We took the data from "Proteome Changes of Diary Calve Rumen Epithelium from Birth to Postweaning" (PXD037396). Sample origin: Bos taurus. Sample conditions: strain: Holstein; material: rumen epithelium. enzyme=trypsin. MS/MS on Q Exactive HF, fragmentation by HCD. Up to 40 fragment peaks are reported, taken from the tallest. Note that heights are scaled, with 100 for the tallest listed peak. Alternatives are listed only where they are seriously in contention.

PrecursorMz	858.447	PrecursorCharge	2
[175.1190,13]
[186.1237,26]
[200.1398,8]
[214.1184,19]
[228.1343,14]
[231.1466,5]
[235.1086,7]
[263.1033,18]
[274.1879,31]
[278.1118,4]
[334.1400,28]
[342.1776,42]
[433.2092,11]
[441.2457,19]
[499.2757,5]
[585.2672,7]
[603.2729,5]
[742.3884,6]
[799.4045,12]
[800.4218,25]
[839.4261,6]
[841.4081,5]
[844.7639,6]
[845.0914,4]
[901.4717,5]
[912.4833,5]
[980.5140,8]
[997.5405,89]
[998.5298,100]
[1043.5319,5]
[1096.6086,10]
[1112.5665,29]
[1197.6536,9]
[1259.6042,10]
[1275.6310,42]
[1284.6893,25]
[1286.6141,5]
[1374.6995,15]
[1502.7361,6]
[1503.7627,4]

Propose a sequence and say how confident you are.
- NVQVYNPTPNSLDVR, probability 90%

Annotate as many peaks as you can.
175.1190 = y1; 274.1879 = y2; 800.4218 = y7; 901.4717 = y8; 998.5298 = y9; 1112.5665 = y10; 1275.6310 = y11; 1374.6995 = y12; 214.1184 = b2; 342.1776 = b3; 441.2457 = b4; 980.5140 = y9-18; 186.1237 = a2; 200.1398 = int(VQ-28); 228.1343 = int(VQ); 278.1118 = int(YN)

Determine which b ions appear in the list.
b2, b3 and b4.